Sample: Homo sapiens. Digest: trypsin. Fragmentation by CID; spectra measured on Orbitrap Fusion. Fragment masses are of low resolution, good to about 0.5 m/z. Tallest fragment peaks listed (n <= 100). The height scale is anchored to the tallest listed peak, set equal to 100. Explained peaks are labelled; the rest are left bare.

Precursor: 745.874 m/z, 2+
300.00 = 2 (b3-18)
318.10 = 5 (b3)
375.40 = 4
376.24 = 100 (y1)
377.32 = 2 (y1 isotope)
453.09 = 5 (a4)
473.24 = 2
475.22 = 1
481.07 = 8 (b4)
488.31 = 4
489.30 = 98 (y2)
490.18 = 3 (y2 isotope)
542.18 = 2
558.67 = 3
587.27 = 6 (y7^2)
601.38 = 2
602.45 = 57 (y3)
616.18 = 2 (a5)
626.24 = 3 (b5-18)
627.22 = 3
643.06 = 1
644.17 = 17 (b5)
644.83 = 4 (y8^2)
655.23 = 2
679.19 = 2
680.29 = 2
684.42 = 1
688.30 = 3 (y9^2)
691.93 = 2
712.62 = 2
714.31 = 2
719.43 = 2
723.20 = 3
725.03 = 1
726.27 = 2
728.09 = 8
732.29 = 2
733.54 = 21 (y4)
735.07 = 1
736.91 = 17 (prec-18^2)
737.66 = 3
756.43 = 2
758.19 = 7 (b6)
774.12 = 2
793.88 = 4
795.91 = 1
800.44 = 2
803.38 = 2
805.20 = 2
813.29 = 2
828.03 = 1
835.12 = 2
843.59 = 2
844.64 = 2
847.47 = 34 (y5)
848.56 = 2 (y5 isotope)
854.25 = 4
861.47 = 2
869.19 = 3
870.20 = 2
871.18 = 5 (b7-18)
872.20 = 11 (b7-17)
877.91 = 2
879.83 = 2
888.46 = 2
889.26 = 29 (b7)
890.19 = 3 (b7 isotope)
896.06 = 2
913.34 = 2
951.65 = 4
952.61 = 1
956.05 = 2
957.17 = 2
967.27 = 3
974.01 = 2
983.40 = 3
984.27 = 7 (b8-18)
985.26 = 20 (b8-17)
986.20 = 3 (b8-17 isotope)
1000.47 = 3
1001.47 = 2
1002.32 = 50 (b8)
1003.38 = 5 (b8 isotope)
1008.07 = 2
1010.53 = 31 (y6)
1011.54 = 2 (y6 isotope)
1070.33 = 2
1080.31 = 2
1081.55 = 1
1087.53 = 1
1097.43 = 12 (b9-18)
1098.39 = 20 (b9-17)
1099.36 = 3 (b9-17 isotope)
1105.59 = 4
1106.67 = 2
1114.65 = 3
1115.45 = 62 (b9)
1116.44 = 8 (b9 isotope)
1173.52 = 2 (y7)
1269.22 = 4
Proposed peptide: DSDYYNMLLK(tmt)
Match probability: 0.99
Modifications: a TMT 6/10/11-plex tag on K10 | Calculated monoisotopic mass: 1489.7326 Da | Share of listed intensity explained: 83% | Cleavages seen: 9 of 9 | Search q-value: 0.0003 | From protein: AP-2 complex subunit beta (AP2B1, P63010) | Position in protein: 273-282 | Order taken from the database: none